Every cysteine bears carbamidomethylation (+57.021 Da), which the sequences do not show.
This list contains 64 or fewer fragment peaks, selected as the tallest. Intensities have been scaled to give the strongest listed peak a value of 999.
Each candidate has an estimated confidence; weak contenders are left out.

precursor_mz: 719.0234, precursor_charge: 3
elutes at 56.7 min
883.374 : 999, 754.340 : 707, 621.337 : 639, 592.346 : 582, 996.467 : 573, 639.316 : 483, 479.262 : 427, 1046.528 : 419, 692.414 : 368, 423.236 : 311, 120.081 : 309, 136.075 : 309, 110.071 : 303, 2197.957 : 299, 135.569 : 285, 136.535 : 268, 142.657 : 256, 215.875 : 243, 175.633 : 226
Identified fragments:
- 423.236: y3
- 639.316: y5
- 754.340: y6
- 883.374: y7
- 996.467: y8
- 1046.528: b10
- 120.081: immonium F
Possible identities:
1. EKPSFELSGALLEDTN(+0.98)TFR: 90%
PTMs: deamidation on N16 | Calculated monoisotopic mass: 2154.0481 Da | Precursor error: +0.1 ppm | Intensity explained: 47% | Bond coverage: 6 of 18 | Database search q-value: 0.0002 | Order not shown by the fragments: E1-A10, T15-N16, T17-R19

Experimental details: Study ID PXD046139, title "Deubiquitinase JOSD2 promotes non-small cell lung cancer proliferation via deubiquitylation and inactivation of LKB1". The sample was prepared from Homo sapiens. The study asks how the deubiquitinase JOSD2 promotes non-small cell lung cancer growth, and it identifies LKB1 as a substrate whose kinase activity JOSD2 suppresses. Conditions of this sample: material: cell lysate affinity pull-down. enzyme=trypsin. Data were collected with HCD fragmentation on Q Exactive Plus.